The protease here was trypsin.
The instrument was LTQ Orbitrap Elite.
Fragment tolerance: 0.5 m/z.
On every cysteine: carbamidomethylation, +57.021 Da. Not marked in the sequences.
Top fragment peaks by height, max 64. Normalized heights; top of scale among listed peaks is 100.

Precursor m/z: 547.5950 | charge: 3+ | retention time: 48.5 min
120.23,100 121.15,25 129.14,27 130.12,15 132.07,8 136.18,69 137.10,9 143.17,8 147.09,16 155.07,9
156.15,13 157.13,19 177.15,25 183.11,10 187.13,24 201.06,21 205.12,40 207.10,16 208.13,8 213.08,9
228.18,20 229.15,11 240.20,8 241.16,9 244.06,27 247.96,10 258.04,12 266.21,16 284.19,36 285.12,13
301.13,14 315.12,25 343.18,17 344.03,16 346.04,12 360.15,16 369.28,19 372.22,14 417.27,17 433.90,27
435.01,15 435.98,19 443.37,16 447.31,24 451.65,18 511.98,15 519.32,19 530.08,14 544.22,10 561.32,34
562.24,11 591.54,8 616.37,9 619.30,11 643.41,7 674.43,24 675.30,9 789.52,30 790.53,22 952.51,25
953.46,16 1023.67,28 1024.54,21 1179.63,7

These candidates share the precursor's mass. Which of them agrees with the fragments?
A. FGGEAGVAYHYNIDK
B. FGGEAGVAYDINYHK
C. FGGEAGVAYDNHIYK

(B)
Compare the matched b and y ions: 9 for A, 12 for B and 10 for C.

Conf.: 0.99
Ion assignments: y1 (147.09); y2 (284.19); y3 (447.31); y4 (561.32); y5 (674.43); y6 (789.52); y7 (952.51); y8 (1023.67); y10 (1179.63); b2 (205.12); b6 (519.32); y1-H2O (129.14); y2-H2O (266.21); b2-H2O (187.13); a2 (177.15); imm(F) (120.23); imm(Y) (136.18); y4 iso1 (562.24); y5 iso1 (675.30); y7 iso1 (953.46); y8 iso1 (1024.54)